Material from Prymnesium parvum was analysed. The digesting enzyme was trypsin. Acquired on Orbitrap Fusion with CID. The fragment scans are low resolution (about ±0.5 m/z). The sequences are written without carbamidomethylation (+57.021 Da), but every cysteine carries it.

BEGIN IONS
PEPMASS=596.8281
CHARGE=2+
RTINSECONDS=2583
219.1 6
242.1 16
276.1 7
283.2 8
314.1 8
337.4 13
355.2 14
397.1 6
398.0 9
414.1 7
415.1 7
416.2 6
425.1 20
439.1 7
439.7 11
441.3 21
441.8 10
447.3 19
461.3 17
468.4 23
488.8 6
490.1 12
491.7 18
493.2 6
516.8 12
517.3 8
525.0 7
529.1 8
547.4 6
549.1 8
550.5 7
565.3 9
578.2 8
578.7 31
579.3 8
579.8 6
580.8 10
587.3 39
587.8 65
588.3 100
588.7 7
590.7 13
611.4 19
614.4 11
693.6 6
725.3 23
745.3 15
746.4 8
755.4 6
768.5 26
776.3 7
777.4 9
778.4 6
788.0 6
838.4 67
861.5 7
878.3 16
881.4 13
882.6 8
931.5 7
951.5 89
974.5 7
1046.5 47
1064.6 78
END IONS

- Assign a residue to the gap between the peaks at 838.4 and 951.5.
  The peaks are 113.1 apart, matching leucine or isoleucine (L/I) with residue mass 113.1.

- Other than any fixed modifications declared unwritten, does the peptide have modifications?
  No modification to report.

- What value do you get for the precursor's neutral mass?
  Multiplying (m/z − 1.00728) by 2 gives a neutral mass of 1191.642 Da.

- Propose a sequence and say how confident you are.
  KLILNGEYDK (0.99)

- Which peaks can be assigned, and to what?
  242.1 → b(2)
337.4 → b(3)-H2O
355.2 → b(3)
425.1 → y(3)
468.4 → b(4)
565.3 → b(5)-NH3
587.8 → parent-H2O++
611.4 → y(5)
725.3 → y(6)
768.5 → b(7)
838.4 → y(7)
931.5 → b(8)
951.5 → y(8)
1046.5 → b(9)
1064.6 → y(9)

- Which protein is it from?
  methionine synthase (AB1Y20_000608, A0AB34K906), residues 459 to 468.